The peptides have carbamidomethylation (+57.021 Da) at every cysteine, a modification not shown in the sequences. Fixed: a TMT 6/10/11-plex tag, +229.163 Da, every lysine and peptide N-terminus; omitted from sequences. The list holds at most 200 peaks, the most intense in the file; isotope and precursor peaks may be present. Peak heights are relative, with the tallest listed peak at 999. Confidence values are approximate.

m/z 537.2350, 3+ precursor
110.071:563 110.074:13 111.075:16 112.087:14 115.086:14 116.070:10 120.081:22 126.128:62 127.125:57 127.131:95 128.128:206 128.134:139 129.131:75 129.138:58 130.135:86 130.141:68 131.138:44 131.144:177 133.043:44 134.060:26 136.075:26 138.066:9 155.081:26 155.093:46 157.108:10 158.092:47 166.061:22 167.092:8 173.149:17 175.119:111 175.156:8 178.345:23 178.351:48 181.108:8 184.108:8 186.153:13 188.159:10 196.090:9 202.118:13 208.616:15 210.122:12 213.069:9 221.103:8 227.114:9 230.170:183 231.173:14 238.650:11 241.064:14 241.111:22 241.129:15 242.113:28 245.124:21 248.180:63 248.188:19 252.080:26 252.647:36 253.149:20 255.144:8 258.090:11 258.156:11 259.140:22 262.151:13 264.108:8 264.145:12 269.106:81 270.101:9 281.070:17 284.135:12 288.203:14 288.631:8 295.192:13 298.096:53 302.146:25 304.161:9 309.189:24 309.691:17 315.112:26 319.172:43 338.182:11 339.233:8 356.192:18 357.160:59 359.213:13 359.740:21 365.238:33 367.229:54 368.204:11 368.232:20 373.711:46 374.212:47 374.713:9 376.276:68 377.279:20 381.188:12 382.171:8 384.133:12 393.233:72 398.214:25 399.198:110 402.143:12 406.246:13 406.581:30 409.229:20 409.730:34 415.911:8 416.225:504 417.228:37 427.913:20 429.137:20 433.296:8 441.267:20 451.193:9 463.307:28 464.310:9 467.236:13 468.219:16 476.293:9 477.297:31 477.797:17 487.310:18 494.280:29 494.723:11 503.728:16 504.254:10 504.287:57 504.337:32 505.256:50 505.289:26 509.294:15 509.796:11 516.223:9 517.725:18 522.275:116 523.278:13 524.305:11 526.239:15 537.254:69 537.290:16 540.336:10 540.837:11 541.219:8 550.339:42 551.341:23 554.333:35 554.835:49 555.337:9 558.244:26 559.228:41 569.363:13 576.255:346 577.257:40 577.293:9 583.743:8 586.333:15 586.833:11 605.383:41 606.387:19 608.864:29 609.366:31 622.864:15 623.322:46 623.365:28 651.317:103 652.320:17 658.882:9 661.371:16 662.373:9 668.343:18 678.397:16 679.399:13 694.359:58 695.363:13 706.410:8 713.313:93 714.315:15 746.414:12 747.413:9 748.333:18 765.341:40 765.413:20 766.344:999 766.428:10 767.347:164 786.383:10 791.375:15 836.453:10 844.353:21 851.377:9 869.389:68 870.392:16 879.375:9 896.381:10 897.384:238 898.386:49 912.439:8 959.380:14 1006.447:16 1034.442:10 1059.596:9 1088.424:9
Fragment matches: 175.119 [y(1)], 262.151 [y(2)], 319.172 [y(3)], 416.225 [y(4)], 208.616 [y(4)²⁺], 576.255 [y(5)], 288.631 [y(5)²⁺], 713.313 [y(6)], 357.160 [y(6)²⁺], 844.353 [y(7)], 959.380 [y(8)], 1088.424 [y(9)], 393.233 [b(1)], 522.275 [b(2)], 651.317 [b(3)], 766.344 [b(4)], 897.384 [b(5)], 1034.442 [b(6)], 517.725 [b(6)²⁺], 157.108 [y(1)-H2O], 158.092 [y(1)-NH3], 245.124 [y(2)-NH3], 302.146 [y(3)-NH3], 398.214 [y(4)-H2O], 399.198 [y(4)-NH3], 558.244 [y(5)-H2O], 559.228 [y(5)-NH3], 748.333 [b(4)-H2O], 879.375 [b(5)-H2O], 365.238 [a(1)], 494.280 [a(2)], 623.322 [a(3)], 869.389 [a(5)], 1006.447 [a(6)], 155.081 [int PG], 241.111 [int MH-CO], 242.113 [int PGS], 258.090 [int CP], 269.106 [int MH], 270.101 [int HC-CO], 298.096 [int HC], 315.112 [int CPG], 384.133 [int DMH], 402.143 [int CPGS], 429.137 [int MHC], 110.071 [Imm-H], 112.087 [Imm-R-NH3], 133.043 [Imm-C(cam)], 136.075 [Imm-Y], 230.170 [cleaved tag], 126.128 [tag reporter], 127.125 [tag reporter], 127.131 [tag reporter], 128.128 [tag reporter], 128.134 [tag reporter], 129.131 [tag reporter], 129.138 [tag reporter], 130.135 [tag reporter], 130.141 [tag reporter], 131.138 [tag reporter], 131.144 [tag reporter], 111.075 [Imm-H M+1], 231.173 [cleaved tag M+1], 417.228 [y(4) M+1], 523.278 [b(2) M+1], 577.257 [y(5) M+1], 652.320 [b(3) M+1], 714.315 [y(6) M+1], 767.347 [b(4) M+1], 870.392 [a(5) M+1], 898.386 [b(5) M+1]
Assignment: YEEDMHCPGSR, probability 99%
Calculated monoisotopic mass: 1608.6864 Da | Error: -2.0 ppm | Bonds covered: 10 of 10

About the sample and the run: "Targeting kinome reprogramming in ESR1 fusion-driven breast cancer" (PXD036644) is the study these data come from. The study's record names Homo sapiens and Mus musculus. The digesting enzyme was trypsin. MS2 spectra: HCD, acquired on LTQ Orbitrap.